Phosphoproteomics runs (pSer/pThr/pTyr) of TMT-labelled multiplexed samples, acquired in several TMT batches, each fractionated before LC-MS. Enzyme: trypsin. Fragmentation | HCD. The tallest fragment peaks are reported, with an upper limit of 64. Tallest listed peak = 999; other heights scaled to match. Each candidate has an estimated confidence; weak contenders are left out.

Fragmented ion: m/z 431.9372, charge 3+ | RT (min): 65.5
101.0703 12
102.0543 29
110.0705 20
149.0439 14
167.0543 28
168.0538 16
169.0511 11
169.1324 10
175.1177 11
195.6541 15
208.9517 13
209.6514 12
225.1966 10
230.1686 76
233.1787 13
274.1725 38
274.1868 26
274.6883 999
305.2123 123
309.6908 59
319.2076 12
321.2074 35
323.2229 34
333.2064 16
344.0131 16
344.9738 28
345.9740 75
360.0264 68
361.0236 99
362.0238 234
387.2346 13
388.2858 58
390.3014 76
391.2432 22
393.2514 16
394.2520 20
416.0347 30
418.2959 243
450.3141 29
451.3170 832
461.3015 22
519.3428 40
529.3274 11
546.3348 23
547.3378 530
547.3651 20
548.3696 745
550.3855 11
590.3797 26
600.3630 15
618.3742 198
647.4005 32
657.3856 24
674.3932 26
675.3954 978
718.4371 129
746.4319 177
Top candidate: [TMTpro]-LEAGAPK[TMTpro] (near certain, 99%)
PTMs: a TMTpro tag on the N-terminus and a TMTpro tag on K7
Chemical formula: C46[13C]14H102N10[15N]4O16
Theoretical neutral mass: 1292.7949 Da
Matched intensity: 80%
Backbone bonds with an ion: 6 of 6
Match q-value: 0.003
Precursor neutral mass: 1292.790 Da
Interpreted peaks: {"102.0543": "imm E", "274.6883": "y(2) 2+", "305.2123": "intact tag", "390.3014": "a(1)", "418.2959": "b(1)", "451.3170": "y(1)", "519.3428": "a(2)", "529.3274": "b(2)-H2O", "547.3378": "b(2)", "548.3696": "y(2)", "590.3797": "a(3)", "600.3630": "b(3)-H2O", "618.3742": "b(3)", "647.4005": "parent 2+", "657.3856": "b(4)-H2O", "675.3954": "b(4)", "718.4371": "a(5)", "746.4319": "b(5)"}